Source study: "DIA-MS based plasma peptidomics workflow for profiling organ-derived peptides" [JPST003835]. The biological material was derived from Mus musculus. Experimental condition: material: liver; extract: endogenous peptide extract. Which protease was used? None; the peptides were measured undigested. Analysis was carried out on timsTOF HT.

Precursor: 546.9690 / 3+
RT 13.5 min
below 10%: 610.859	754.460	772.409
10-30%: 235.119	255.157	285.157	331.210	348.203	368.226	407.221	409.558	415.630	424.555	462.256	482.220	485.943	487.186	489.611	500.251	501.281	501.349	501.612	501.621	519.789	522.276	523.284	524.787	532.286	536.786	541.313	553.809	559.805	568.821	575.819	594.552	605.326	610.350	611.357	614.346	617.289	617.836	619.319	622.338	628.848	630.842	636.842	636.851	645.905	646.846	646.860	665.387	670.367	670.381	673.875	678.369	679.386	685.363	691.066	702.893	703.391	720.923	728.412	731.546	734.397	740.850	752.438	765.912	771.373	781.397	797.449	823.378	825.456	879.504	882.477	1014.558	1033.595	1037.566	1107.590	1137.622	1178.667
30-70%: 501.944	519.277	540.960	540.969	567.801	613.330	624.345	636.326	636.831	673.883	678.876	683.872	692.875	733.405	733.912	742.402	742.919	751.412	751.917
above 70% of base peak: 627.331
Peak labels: 368.23 [y3+] | 1033.60 [y9+] | 617.84 [y12++] | 702.89 [y14++] | 751.41 [y15++] | 501.28 [y15+++] | 235.12 [b2+] | 348.20 [b3+] | 532.29 [b11++] | 567.80 [b12++] | 636.33 [b13++] | 692.88 [b14++] | 742.40 [b15++] | 523.28 [b11-H2O++] | 627.33 [b13-H2O++] | 683.87 [b14-H2O++] | 733.41 [b15-H2O++] | 540.96 [prec-H2O+++] | 501.61 [y15+++ iso1] | 636.83 [b13++ iso1] | 733.91 [b15-H2O++ iso1] | 751.92 [y15++ iso1]
Top hit: HPLGGSGSRITAHLVH (confident, 99%)
Elemental formula: C71H115N25O20; Theoretical neutral mass: 1637.8750 Da; Precursor mass error: +6.2 ppm; Matched intensity: 35%; Cleavages seen: 10 of 15; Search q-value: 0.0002; Taxon: Mus musculus; Observed mass: 1637.885 Da; Residues whose order the peaks leave open: G5-G7, S8-T11